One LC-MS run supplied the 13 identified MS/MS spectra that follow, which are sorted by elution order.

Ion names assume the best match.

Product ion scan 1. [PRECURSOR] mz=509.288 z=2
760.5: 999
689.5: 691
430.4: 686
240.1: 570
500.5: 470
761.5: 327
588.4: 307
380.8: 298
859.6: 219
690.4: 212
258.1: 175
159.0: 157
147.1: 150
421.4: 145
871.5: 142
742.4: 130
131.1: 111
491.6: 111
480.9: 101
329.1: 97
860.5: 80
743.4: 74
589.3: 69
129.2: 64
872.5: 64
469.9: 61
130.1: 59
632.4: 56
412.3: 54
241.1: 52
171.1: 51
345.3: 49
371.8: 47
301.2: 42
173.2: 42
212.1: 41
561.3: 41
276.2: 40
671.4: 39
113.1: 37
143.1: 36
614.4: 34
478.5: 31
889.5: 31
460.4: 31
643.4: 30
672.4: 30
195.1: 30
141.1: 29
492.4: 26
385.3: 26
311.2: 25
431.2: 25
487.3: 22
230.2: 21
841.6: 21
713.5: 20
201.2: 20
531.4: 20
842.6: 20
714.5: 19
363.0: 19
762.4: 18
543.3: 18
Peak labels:
y1-H2O 129.2
a2 131.1
b2-H2O 141.1
y1 147.1
b2 159.0
a3 230.2
b3-H2O 240.1
b3 258.1
y2 276.2
a4 301.2
b4-H2O 311.2
b4 329.1
y6(2+) 345.3
y7(2+) 380.8
b5-H2O 412.3
y8-H2O(2+) 421.4
y8(2+) or b5 430.4
y9(2+) 480.9
b6 487.3
p-H2O(2+) 500.5
y4 531.4
y5 588.4
y5 iso1 589.3
b7 643.4
y6-H2O 671.4
y6 689.5
y6 iso1 690.4
b8 742.4
y7 760.5
y7 iso1 761.5
y8 859.6
y8 iso1 860.5
b9 871.5
b9 iso1 872.5
Proposed peptide: GTVATGRVEK (confidence 0.99)
PTMs: none; Monoisotopic mass: 1016.5615 Da; Intensity explained: 85%; Bond coverage: 9 of 9

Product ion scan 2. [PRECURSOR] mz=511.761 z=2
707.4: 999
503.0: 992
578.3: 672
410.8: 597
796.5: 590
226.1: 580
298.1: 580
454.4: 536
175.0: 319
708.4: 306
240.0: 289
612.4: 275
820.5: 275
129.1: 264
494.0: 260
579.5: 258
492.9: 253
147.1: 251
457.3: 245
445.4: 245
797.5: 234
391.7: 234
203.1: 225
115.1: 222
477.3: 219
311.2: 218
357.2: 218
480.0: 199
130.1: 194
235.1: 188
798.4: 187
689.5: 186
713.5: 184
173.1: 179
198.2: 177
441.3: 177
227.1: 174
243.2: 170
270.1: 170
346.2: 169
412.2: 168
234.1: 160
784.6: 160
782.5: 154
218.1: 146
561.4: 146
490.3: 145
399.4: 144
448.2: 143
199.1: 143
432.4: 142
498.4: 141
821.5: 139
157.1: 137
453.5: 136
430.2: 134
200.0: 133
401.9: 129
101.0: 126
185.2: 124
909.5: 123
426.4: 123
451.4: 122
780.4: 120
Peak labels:
y1-H2O 129.1
y1 147.1
a2 175.0
b2 203.1
y2 218.1
b3-H2O 298.1
y3 346.2
y7(2+) 410.8
y8(2+) 454.4
y4 477.3
p-H2O(2+) 503.0
y5 578.3
y5 iso1 579.5
y6 707.4
y6 iso1 708.4
y7 820.5
y7 iso1 821.5
Proposed peptide: DSIETMKAK (confidence 0.99)
PTMs: none; Monoisotopic mass: 1021.5114 Da; Intensity explained: 43%; Bond coverage: 8 of 8

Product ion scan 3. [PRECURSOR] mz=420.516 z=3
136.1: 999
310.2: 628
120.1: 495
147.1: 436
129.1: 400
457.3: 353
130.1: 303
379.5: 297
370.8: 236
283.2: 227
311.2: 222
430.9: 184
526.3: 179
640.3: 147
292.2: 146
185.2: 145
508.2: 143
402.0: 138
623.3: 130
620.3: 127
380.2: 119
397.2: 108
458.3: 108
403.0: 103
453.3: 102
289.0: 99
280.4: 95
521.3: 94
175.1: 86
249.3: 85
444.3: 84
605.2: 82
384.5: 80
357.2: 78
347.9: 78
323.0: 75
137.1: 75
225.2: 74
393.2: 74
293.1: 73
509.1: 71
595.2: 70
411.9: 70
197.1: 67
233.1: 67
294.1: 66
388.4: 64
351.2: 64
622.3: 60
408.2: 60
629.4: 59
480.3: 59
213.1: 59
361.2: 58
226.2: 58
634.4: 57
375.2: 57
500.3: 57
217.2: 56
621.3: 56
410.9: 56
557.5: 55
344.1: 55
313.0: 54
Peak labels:
immonium F 120.1
y1-H2O 129.1
immonium Y 136.1
y1 147.1
b3-H2O or y2-H2O 292.2
y2 or b3 310.2
b4 397.2
y3 457.3
y3 iso1 458.3
b5-H2O 508.2
b5 526.3
y4 620.3
y4 iso1 621.3
b6-H2O 622.3
b6 640.3
Proposed peptide: GDHSENYFYK (confidence 0.99)
PTMs: none; Monoisotopic mass: 1258.5255 Da; Intensity explained: 48%; Bond coverage: 5 of 9

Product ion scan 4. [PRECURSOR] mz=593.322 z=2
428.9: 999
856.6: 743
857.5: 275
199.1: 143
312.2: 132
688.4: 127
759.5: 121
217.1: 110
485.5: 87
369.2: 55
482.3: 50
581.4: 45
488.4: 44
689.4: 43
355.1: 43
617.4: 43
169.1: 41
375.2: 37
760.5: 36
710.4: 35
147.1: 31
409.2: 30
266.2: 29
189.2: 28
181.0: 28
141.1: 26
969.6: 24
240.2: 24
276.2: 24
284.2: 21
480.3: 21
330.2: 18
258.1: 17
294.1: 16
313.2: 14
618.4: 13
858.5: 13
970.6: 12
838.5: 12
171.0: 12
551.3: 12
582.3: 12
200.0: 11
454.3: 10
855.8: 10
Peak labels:
y1 147.1
a2 189.2
b2-H2O 199.1
b2 217.1
y2 276.2
b3-H2O 312.2
b3 330.2
y3 375.2
b4-H2O 409.2
y8(2+) 428.9
b5-H2O 480.3
y9(2+) 485.5
y4 488.4
b6-H2O 551.3
y5 617.4
y5 iso1 618.4
y6 688.4
y6 iso1 689.4
y7 759.5
y7 iso1 760.5
y8-H2O 838.5
y8 856.6
y8 iso1 857.5
y9 969.6
y9 iso1 970.6
Proposed peptide: ESLPAAEIVEK (confidence 0.99)
PTMs: none; Monoisotopic mass: 1184.6289 Da; Intensity explained: 86%; Bond coverage: 9 of 10

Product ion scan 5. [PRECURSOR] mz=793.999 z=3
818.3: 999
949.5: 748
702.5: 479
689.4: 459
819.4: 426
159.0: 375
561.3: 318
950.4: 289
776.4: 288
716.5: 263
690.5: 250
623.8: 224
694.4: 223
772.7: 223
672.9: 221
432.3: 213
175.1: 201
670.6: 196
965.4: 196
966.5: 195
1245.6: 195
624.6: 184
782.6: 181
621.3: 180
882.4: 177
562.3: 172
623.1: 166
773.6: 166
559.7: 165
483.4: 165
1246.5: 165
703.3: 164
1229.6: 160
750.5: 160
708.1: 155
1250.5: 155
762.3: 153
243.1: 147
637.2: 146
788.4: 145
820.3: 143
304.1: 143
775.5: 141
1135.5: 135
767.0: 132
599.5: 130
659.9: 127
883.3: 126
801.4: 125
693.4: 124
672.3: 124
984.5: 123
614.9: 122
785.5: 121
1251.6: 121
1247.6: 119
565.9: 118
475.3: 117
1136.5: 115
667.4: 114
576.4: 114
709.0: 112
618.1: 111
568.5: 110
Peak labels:
immonium W 159.0
y1 175.1
y2 304.1
y3 432.3
y7(2+) 475.3
b10-H2O(2+) 483.4
y4 561.3
b11(2+) 565.9
y8(2+) 568.5
b12(2+) 623.8
b6 667.4
y5 689.4
y5 iso1 690.5
b13(2+) 716.5
y12(2+) 785.5
y6-NH3 801.4
y6 818.3
y6 iso1 819.4
b9 882.4
b9 iso1 883.3
y7 949.5
y7 iso1 950.4
b10-H2O 965.4
y8 1135.5
y8 iso1 1136.5
b12 1245.6
b12 iso1 1246.5
y9 1250.5
y9 iso1 1251.6
Proposed peptide: IGETHEGSATM(ox)DWMEQEQER (confidence 0.99)
PTMs: oxidation on M11; Monoisotopic mass: 2378.9743 Da; Intensity explained: 55%; Bond coverage: 12 of 19

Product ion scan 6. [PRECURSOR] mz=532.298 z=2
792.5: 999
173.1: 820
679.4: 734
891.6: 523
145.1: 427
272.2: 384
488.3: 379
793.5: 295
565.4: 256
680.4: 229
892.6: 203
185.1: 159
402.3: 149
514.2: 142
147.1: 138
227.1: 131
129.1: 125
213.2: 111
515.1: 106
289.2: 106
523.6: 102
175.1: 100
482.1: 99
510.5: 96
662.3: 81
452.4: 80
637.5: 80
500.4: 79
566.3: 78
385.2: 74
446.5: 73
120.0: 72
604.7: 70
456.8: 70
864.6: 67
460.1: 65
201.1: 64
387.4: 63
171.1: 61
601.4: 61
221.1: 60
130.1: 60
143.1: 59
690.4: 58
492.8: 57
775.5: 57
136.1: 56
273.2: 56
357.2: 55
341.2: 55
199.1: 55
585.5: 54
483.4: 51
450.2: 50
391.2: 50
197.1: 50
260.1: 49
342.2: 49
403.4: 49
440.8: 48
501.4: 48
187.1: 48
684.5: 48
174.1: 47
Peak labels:
immonium Y 136.1
a2 145.1
b2 173.1
y1 175.1
b3 272.2
y2 289.2
a4 357.2
y3 402.3
y3 iso1 403.4
y8(2+) 482.1
p-H2O(2+) 523.6
y4 565.4
y4 iso1 566.3
b6 662.3
y5 679.4
y5 iso1 680.4
y6 792.5
y6 iso1 793.5
y7 891.6
y7 iso1 892.6
Proposed peptide: TAVLNYLNR (confidence 0.99)
PTMs: none; Monoisotopic mass: 1062.5822 Da; Intensity explained: 62%; Bond coverage: 8 of 8

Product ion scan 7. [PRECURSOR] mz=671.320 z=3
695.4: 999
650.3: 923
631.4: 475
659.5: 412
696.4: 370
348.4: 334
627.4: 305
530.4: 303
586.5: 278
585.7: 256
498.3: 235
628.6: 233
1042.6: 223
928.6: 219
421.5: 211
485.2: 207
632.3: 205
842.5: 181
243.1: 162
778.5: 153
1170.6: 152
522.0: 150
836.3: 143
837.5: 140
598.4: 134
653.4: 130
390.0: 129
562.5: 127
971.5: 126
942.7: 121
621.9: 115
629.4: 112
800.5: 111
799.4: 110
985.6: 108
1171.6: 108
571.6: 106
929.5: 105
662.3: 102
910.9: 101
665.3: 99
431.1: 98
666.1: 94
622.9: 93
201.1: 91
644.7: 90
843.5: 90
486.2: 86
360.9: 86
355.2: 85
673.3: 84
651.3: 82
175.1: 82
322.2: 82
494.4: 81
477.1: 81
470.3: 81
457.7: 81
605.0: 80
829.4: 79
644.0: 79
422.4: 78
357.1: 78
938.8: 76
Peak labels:
y1 175.1
b4 243.1
y2 322.2
y5(2+) 348.4
a6 470.3
y3 485.2
y3 iso1 486.2
b6 498.3
b12(2+) 522.0
y4 598.4
b14-H2O(2+) 650.3
b14(2+) 659.5
y5 695.4
y5 iso1 696.4
b9 799.4
y14(2+) 836.3
y6 842.5
y6 iso1 843.5
b10 928.6
b10 iso1 929.5
y17(2+) 942.7
b11 985.6
b12 1042.6
b13 1170.6
b13 iso1 1171.6
Proposed peptide: AGGGVRPGFEGGQM(ox)PLYM(ox)R (confidence 0.99)
PTMs: oxidation on M14 and oxidation on M18; Monoisotopic mass: 2010.9404 Da; Intensity explained: 52%; Bond coverage: 14 of 18

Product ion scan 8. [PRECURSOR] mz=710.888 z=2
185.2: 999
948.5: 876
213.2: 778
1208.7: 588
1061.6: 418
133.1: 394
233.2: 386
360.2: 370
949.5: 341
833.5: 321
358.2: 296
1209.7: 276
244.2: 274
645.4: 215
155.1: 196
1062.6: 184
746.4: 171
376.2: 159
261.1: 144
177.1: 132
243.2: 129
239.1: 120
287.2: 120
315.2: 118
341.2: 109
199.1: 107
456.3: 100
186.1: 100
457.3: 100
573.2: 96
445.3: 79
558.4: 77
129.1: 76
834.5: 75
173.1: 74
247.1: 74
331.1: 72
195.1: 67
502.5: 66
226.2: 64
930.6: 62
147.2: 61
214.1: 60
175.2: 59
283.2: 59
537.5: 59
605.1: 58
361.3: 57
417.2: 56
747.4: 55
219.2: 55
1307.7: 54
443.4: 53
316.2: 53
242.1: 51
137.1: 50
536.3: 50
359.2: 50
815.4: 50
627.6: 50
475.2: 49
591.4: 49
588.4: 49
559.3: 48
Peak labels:
y1-H2O 129.1
y1 147.2
a2 185.2
b2-H2O 195.1
b2 213.2
y2-H2O 226.2
y2 244.2
y3-NH3 341.2
y3 358.2
y3 iso1 359.2
b3 360.2
b3 iso1 361.3
y8(2+) 417.2
a4 445.3
b4-NH3 456.3
y4 457.3
y5 558.4
b5 588.4
y11(2+) 605.1
y6 645.4
y7 746.4
y7 iso1 747.4
y8-H2O 815.4
y8 833.5
y8 iso1 834.5
y9-H2O 930.6
y9 948.5
y9 iso1 949.5
y10 1061.6
y10 iso1 1062.6
y11 1208.7
y11 iso1 1209.7
y12 1307.7
Proposed peptide: IVFLDSTSTVNPK (confidence 0.99)
PTMs: none; Monoisotopic mass: 1419.7609 Da; Intensity explained: 70%; Bond coverage: 12 of 12

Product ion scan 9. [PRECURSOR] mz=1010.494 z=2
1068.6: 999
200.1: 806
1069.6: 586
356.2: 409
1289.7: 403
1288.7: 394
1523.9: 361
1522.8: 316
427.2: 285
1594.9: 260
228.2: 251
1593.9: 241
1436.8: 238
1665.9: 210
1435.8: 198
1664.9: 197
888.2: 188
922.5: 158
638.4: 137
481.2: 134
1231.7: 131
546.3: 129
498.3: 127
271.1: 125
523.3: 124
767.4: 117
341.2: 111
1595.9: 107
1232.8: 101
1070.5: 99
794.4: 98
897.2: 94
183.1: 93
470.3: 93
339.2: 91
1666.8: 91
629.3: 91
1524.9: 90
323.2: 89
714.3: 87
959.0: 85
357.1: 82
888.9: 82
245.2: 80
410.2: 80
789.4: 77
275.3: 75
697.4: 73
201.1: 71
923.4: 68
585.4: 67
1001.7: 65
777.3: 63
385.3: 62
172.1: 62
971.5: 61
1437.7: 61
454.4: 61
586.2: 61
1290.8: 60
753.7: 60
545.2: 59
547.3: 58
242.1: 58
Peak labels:
a2 200.1
b2 228.2
y2 275.3
b3-NH3 339.2
b3 356.2
b3 iso1 357.1
b4-NH3 410.2
b4 427.2
a5 470.3
b5-NH3 481.2
b5 498.3
y4 523.3
b6 585.4
y5 638.4
b7-H2O 714.3
y6 767.4
b8 789.4
y16-H2O(2+) 888.2
y16(2+) 897.2
y8 971.5
p-H2O(2+) 1001.7
y9 1068.6
y9 iso1 1069.6
y10 1231.7
y10 iso1 1232.8
y11 1288.7
y12 1435.8
y13 1522.8
y13 iso1 1523.9
y14 1593.9
y14 iso1 1594.9
y15 1664.9
y15 iso1 1665.9
Proposed peptide: NIQAASFGYPGFEDTFKK (confidence 0.99)
PTMs: none; Monoisotopic mass: 2018.9738 Da; Intensity explained: 71%; Bond coverage: 13 of 17

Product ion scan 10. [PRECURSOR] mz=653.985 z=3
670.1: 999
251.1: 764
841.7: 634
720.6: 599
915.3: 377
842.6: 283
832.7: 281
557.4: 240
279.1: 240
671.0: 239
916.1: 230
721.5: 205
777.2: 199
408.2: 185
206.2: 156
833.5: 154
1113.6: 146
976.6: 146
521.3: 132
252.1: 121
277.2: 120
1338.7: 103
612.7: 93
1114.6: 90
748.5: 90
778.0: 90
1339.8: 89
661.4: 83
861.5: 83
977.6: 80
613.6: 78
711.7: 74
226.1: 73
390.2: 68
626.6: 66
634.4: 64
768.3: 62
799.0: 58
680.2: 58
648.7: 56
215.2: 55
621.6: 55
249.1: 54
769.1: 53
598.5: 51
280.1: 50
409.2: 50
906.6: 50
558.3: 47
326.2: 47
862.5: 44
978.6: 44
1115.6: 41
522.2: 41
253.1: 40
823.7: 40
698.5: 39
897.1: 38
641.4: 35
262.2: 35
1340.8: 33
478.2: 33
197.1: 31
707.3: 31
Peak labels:
a2 251.1
y2 262.2
b2 279.1
b3 408.2
b3 iso1 409.2
y4 or b4 521.3
y9(2+) 557.4
y10(2+) 621.6
y5 634.4
y11(2+) 670.1
y12(2+) or b12(2+) 720.6
y6 748.5
y13(2+) or b13-H2O(2+) 777.2
y14-H2O(2+) 832.7
y14(2+) 841.7
y7 861.5
y7 iso1 862.5
y15(2+) 915.3
y8 976.6
y8 iso1 977.6
y9 1113.6
y9 iso1 1114.6
y11 1338.7
y11 iso1 1339.8
Proposed peptide: MFEITPQHDLNIMQSR (confidence 0.99)
PTMs: none; Monoisotopic mass: 1958.9343 Da; Intensity explained: 64%; Bond coverage: 11 of 15

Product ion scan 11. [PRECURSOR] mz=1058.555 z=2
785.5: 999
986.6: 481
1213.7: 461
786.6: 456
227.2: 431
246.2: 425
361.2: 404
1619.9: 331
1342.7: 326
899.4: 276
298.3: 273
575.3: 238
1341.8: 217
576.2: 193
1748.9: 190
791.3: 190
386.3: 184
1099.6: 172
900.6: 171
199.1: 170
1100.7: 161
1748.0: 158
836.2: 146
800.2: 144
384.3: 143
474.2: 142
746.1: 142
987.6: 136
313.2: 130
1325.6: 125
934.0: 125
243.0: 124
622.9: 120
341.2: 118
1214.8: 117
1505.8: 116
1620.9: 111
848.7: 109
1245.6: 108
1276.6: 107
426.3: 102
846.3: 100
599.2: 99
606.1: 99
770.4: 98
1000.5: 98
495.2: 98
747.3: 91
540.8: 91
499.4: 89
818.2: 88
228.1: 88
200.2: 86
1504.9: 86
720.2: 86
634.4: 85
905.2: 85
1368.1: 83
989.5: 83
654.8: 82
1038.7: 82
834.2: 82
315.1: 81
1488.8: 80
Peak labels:
a2 199.1
b2 227.2
y2 246.2
b3 298.3
y3 361.2
b5 426.3
y4 474.2
y5 575.3
y7 785.5
y7 iso1 786.6
y8 899.4
y8 iso1 900.6
y9 986.6
y9 iso1 987.6
a10 989.5
b10-NH3 1000.5
y10 1099.6
y11 1213.7
y11 iso1 1214.8
y12 1341.8
y13 1504.9
y14 1619.9
y14 iso1 1620.9
y16 1748.0
y16 iso1 1748.9
Proposed peptide: ILAAGADYQNLSNPITIDAR (confidence 0.99)
PTMs: none; Monoisotopic mass: 2115.0960 Da; Intensity explained: 59%; Bond coverage: 16 of 19

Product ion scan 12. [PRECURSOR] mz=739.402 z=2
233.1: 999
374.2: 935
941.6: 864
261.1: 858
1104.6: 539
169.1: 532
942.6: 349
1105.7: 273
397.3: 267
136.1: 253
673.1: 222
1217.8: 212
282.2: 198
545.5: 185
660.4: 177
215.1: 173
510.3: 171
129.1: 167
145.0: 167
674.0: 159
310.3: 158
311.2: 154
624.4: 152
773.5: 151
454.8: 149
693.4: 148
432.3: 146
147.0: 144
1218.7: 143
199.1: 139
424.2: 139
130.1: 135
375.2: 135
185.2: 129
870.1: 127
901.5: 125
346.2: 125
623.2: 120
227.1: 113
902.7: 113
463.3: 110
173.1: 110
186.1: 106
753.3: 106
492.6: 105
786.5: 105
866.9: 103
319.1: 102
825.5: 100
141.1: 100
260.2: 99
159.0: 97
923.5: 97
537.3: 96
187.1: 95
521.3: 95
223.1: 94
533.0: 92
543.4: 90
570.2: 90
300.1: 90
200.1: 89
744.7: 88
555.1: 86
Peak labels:
y1-H2O 129.1
immonium Y 136.1
y1 147.0
a2 233.1
b2 261.1
y3 319.1
a3 346.2
b3 374.2
b3 iso1 375.2
y4 432.3
b4 537.3
y5 545.5
y6 660.4
y7 773.5
y9 941.6
y9 iso1 942.6
y10 1104.6
y10 iso1 1105.7
y11 1217.8
y11 iso1 1218.7
Proposed peptide: M(ox)IIYPAIDIIDGK (confidence 0.99)
PTMs: oxidation on M1; Monoisotopic mass: 1476.7898 Da; Intensity explained: 54%; Bond coverage: 9 of 12

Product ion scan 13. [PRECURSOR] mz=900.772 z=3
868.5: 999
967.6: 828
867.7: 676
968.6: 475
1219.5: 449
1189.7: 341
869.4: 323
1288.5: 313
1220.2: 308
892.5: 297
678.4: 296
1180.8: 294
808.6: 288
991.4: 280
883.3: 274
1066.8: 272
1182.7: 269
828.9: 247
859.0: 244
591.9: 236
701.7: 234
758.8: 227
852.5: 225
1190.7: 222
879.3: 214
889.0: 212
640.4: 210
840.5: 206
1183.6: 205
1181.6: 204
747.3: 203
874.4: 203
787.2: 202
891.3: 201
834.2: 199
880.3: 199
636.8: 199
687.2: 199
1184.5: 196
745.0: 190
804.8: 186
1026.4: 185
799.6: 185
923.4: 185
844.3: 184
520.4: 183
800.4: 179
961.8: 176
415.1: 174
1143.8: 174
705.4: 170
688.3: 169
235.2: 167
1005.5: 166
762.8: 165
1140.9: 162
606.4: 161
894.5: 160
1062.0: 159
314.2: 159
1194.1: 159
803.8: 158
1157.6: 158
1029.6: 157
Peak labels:
b4 520.4
b15(2+) 867.7
y8 868.5
y8 iso1 869.4
b8 879.3
y9 967.6
y9 iso1 968.6
y18(2+) 1005.5
b9 1026.4
b19(2+) 1062.0
y10 1066.8
y11 1180.8
y11 iso1 1181.6
b10 1189.7
b10 iso1 1190.7
y22-H2O(2+) 1220.2
Proposed peptide: KDIYGNSTFYTTENVVSTTTSPFK (confidence 0.90)
PTMs: none; Monoisotopic mass: 2699.2966 Da; Intensity explained: 37%; Bond coverage: 10 of 23

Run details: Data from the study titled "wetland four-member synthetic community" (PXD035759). Cell pellets lysed in SDS/DTT buffer at 60 °C, TCA/acetone precipitation, filter-aided sample preparation with Trypsin/LysC digestion; 2D-LC-MS/MS, label-free, on an Orbitrap instrument. Sample details: organism: Ruminiclostridium cellulolyticum + Desulfovibrio vulgaris + Methanospirillum hungatei + Methanosaeta concilii; strain: H10 + Hildenborough + JF-1 + GP6; material: cells (quad-culture cell pellet); medium: modified VM medium with 10 g/L cellulose. Proteolytic enzyme: trypsin. How were the spectra acquired? On LTQ Orbitrap Elite, using HCD. Fragments were measured at unit resolution, so match them within 0.5 m/z.